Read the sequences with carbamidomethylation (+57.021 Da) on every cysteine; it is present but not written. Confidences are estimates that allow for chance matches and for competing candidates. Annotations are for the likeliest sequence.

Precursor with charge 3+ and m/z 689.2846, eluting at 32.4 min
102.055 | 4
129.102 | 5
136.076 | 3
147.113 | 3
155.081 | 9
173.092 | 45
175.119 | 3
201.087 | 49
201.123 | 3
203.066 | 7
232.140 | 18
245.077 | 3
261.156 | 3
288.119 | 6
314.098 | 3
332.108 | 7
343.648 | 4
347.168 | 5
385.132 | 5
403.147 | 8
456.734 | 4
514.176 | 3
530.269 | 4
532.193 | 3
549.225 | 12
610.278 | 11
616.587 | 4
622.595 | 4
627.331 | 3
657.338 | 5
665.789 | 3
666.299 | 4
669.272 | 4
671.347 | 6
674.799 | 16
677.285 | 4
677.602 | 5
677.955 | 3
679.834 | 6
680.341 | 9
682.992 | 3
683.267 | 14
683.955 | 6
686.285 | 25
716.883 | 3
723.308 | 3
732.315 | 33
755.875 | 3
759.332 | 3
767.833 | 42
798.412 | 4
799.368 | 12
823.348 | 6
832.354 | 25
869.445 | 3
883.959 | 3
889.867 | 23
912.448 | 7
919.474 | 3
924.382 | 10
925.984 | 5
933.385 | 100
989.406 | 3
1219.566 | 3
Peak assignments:
102.055,immonium E
173.092,a2
175.119,y1
201.087,b2
203.066,internal-SD
232.140,y2
245.077,internal-DE
288.119,b3
314.098,internal-ESD-H2O
332.108,internal-ESD
343.648,y6++
347.168,y3
385.132,b4-H2O
403.147,b4
456.734,y8++
514.176,b5-H2O
530.269,y9++
532.193,b5
549.225,y5
610.278,y10++
622.595,y16+++
665.789,y11-H2O++
674.799,y11++
686.285,y6
723.308,y12-H2O++
732.315,y12++
767.833,y13++
799.368,y7
823.348,y14-H2O++
832.354,y14++
889.867,y15++
912.448,y8
924.382,y16-H2O++
933.385,y16++
1219.566,y10
Proposed sequence: AESDEADECFLIHSDDGR, very high
Formula: C83H124N24O36S
Monoisotopic mass: 2064.8331 Da
Mass error: -0.5 ppm
Backbone bonds with an ion: 15 of 17
Neutral mass: 2064.832 Da
Order not fixed by the main ion series: A1-E2, S14-D15

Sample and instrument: Experimental condition: run type: standard. Fragmentation method: HCD. No biological sample was used; the peptides were synthesised.